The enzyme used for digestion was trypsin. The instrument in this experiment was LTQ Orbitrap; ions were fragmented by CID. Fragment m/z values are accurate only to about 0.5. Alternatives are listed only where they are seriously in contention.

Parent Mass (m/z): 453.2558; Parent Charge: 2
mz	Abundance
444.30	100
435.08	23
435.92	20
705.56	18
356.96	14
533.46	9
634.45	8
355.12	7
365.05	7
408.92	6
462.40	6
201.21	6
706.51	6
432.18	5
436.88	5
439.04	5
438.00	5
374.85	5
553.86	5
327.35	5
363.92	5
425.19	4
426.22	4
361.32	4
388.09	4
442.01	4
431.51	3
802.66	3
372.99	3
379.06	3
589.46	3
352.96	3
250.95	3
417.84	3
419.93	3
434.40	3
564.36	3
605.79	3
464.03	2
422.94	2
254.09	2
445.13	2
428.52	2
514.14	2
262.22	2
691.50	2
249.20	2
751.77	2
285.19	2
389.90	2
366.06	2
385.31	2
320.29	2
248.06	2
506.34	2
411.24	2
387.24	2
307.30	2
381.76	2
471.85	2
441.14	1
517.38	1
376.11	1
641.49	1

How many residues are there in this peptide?
The peptide is 9 residues long.

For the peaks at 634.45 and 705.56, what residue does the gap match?
The separation is 71.11, consistent with alanine (A) at residue mass 71.04.

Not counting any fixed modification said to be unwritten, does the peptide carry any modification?
No, nothing to report.

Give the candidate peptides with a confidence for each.
LSATATVSR (prob. 0.99)

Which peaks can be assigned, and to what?
y7 (705.56) | y5 (533.46) | y6 (634.45) | y4 (462.40) | b2 (201.21) | y7 13C (706.51) | y3 (361.32)

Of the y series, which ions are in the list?
y3, y4, y5, y6 and y7.

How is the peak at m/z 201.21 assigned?
Peak m/z 201.21 -> b2: the first 2 residues (LS), charge 1+.

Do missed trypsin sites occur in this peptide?
Missed cleavages: none.